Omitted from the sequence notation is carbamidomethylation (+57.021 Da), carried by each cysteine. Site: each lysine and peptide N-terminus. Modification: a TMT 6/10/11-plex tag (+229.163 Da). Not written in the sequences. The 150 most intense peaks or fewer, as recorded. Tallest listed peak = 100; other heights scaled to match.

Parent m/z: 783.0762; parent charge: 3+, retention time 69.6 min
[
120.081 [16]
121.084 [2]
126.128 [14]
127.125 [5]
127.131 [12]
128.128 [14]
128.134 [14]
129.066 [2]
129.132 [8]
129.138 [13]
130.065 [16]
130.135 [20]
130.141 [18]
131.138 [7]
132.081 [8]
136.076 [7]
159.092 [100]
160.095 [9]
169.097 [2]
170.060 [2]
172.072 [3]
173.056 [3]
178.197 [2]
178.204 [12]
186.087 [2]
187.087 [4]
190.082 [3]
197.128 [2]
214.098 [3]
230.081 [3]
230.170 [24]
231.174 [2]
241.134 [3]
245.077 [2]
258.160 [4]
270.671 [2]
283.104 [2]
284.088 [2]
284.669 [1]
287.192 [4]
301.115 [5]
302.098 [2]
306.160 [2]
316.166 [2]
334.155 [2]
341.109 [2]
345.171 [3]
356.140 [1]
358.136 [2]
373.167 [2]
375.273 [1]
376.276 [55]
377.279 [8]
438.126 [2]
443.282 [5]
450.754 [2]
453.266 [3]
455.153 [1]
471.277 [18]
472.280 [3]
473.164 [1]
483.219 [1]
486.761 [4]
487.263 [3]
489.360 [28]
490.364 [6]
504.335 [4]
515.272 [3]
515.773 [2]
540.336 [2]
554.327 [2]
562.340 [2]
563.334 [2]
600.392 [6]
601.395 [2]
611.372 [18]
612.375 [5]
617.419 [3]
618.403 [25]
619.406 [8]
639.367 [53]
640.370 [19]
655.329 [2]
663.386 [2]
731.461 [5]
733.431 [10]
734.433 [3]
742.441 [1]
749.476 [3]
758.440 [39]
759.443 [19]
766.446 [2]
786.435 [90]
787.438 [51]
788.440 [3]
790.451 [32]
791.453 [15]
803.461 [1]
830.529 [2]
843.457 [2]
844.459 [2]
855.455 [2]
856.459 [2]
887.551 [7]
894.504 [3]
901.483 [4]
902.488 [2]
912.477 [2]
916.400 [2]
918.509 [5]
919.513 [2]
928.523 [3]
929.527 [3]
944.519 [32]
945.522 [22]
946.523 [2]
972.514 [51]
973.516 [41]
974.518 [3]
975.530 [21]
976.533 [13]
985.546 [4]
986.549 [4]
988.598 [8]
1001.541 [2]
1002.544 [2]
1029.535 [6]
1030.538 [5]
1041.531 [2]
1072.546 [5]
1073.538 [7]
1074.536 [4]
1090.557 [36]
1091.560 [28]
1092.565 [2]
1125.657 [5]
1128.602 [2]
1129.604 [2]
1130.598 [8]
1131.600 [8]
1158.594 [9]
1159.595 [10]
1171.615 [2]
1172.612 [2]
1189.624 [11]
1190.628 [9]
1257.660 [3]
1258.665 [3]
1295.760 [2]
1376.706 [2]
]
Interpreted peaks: y1 at 376.276, y2 at 489.360, y3 at 618.403, y4 at 733.431, y5 at 790.451, y6 at 918.509, y7 at 975.530, y8 at 1090.557, y9 at 1189.624, y15 3+ at 655.329, b1 at 287.192, b3 at 471.277, b5 at 639.367, b6 at 786.435, b7 at 972.514, b8 at 1158.594, b9 at 1257.660, y3-H2O at 600.392, y6-NH3 at 901.483, y6-H2O 2+ at 450.754, y8-H2O at 1072.546, y8-NH3 at 1073.538, y9-H2O at 1171.615, b3-H2O at 453.266, a3 at 443.282, a5 at 611.372, a6 at 758.440, a7 at 944.519, a8 at 1130.598, int(PA) at 169.097, int(N(+0.98)G) at 173.056, int(GQ) at 186.087, int(DE) at 245.077, int(GDE-H2O) at 284.088, int(N(+0.98)GQ) at 301.115, int(GDE) at 302.098, int(FW-CO) at 306.160, int(PAF) at 316.166, int(FW) at 334.155, int(WW-CO) at 345.171, int(N(+0.98)GQG) at 358.136, int(WW) at 373.167, Imm-F at 120.081, Imm-W at 159.092, whole tag at 230.170, reporter ion at 126.128, reporter ion at 127.125, reporter ion at 127.131, reporter ion at 128.128, reporter ion at 128.134, reporter ion at 129.132, reporter ion at 129.138, reporter ion at 130.135, reporter ion at 130.141, reporter ion at 131.138, Imm-F isotope at 121.084, Imm-W isotope at 160.095, whole tag isotope at 231.174, y1 isotope at 377.279, b3 isotope at 472.280, y2 isotope at 490.364, y3-H2O isotope at 601.395, a5 isotope at 612.375, y3 isotope at 619.406, b5 isotope at 640.370, y4 isotope at 734.433, a6 isotope at 759.443, b6 isotope at 787.438, b6 2nd isotope at 788.440, y5 isotope at 791.453, y6-NH3 isotope at 902.488, y6 isotope at 919.513, a7 isotope at 945.522, a7 2nd isotope at 946.523, b7 isotope at 973.516, b7 2nd isotope at 974.518, y7 isotope at 976.533, y8-NH3 isotope at 1074.536, y8 isotope at 1091.560, y8 2nd isotope at 1092.565, a8 isotope at 1131.600, b8 isotope at 1159.595, y9-H2O isotope at 1172.612, y9 isotope at 1190.628, b9 isotope at 1258.665
Sequence: GPSPAFWWVN(+0.98)GQGDEIK
Match confidence: 99%
Formula: C104[13C]8H161N23[15N]2O30; Calculated mass: 2346.2050 Da; Precursor mass error: +0.7 ppm; Explained intensity: 85%; Bonds covered: 15 of 16; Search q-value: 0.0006; Protein: Acyl-coenzyme A synthetase ACSM1, mitochondrial (Acsm1, Q91VA0); Position in protein: 65-81; Species: Mus musculus; Neutral mass: 2346.207 Da; Order not fixed by the main ion series: P4-A5

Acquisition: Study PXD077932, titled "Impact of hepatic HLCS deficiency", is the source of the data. Sample: Mus musculus. Experimental condition: run type: fraction series; material: liver; genotype: Hlcs floxed; time: 24 h fasted; tmt mix: eGFP-injected control and iCre-injected Hlcs liver knockout; fraction: 6. Protein cleavage by trypsin. The instrument was Orbitrap Fusion Lumos, and the fragmentation method was HCD.